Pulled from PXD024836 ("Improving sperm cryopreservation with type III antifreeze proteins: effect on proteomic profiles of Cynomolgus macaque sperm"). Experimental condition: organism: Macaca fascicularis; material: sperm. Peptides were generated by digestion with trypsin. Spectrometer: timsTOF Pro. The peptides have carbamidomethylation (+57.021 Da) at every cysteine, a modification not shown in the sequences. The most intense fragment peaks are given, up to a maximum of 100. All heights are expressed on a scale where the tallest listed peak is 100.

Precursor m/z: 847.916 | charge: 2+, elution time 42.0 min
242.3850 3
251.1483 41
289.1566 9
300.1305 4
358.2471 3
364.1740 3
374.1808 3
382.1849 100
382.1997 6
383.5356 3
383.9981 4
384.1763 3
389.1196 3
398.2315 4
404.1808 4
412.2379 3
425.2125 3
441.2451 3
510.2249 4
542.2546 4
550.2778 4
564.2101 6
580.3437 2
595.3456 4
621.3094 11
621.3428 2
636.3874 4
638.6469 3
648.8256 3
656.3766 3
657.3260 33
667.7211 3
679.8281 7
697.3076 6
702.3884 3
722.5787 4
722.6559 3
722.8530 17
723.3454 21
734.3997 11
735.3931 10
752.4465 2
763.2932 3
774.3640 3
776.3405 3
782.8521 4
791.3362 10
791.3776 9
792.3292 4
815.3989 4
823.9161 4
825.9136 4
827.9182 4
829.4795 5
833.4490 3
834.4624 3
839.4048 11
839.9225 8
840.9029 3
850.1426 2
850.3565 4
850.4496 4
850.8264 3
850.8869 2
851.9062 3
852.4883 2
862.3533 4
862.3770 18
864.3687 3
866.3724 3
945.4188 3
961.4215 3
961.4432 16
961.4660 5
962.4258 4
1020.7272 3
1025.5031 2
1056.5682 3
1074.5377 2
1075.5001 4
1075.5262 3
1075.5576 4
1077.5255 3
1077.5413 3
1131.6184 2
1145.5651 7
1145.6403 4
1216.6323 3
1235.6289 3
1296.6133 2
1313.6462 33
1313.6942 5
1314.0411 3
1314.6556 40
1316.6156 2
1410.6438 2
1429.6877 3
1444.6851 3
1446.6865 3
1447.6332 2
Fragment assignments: {"y2": 289.1566, "y3": 404.1808, "y4": 564.2101, "y6": 791.3362, "y7": 862.3770, "y8": 961.4432, "y9": 1074.5377, "y10": 1145.5651, "y12": 1313.6462, "y12^2": 657.3260, "y13": 1444.6851, "y13^2": 722.8530, "y14^2": 791.3776, "b2": 251.1483, "b3": 382.1849, "b5": 550.2778, "b6": 621.3094, "b7": 734.3997, "b8": 833.4490, "b11": 1131.6184, "y12-NH3": 1296.6133, "y12-NH3^2": 648.8256, "y14-NH3^2": 782.8521, "b3-H2O": 364.1740, "precursor-NH3^2": 839.4048, "y12 13C": 1314.6556}
First choice: IHMPAALVANLCDNR (confidence 99%)
Molecular formula: C71H119N23O21S2
Bond coverage: 11 of 14
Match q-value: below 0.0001
Measured neutral mass: 1693.817 Da
Order taken from the database: P4-A5, N10-L11, N14-R15